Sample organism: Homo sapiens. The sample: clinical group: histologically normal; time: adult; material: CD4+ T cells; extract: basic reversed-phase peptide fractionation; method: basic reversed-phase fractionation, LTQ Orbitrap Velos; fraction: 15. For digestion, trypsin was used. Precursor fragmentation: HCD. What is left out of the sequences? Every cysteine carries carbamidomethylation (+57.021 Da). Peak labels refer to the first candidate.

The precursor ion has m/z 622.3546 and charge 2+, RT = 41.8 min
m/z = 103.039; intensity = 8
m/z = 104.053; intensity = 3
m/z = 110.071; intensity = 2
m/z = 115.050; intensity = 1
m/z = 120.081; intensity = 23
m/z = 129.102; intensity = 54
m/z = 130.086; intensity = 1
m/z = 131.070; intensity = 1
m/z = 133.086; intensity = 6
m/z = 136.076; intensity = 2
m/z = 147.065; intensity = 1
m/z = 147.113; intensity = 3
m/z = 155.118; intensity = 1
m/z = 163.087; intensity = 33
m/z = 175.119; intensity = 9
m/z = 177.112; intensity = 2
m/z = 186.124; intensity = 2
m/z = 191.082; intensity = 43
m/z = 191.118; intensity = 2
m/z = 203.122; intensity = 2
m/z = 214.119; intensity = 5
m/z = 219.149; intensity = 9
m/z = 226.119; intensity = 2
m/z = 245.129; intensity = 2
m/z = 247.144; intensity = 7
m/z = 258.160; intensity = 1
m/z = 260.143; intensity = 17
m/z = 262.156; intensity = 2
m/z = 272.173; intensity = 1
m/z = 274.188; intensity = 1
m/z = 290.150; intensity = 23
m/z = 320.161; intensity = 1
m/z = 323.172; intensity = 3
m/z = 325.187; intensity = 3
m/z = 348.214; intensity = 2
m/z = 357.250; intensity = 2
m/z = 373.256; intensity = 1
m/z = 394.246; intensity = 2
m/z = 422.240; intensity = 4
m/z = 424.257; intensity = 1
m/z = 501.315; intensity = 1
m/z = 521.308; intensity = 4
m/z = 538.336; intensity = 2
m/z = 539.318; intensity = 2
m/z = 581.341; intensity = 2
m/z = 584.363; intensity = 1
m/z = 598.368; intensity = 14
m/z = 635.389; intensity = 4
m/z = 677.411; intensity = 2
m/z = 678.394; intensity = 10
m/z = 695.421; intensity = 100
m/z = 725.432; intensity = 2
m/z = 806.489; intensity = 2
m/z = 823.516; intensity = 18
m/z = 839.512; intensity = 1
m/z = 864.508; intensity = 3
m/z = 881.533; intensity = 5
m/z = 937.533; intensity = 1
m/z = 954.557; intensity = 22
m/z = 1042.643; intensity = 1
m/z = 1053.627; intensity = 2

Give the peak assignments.
175.119	y1
274.188	y2
373.256	y3
501.315	y4
598.368	y5
695.421	y6
348.214	y6²⁺
823.516	y7
954.557	y8
1053.627	y9
191.082	b1
290.150	b2
581.341	y5-NH3
678.394	y6-NH3
806.489	y7-NH3
937.533	y8-NH3
163.087	a1
262.156	a2
226.119	internal-PQ
260.143	internal-MK
323.172	internal-PPQ
325.187	internal-PQV
422.240	internal-PPQV
424.257	internal-PQVV
521.308	internal-PPQVV
104.053	imm(M)
120.081	imm(F)

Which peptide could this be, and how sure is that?
[Carbamyl]-FVMKPPQVVR 99%

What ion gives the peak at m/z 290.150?
The m/z 290.150 peak is b2, meaning the first 2 residues (FV), charge 1+.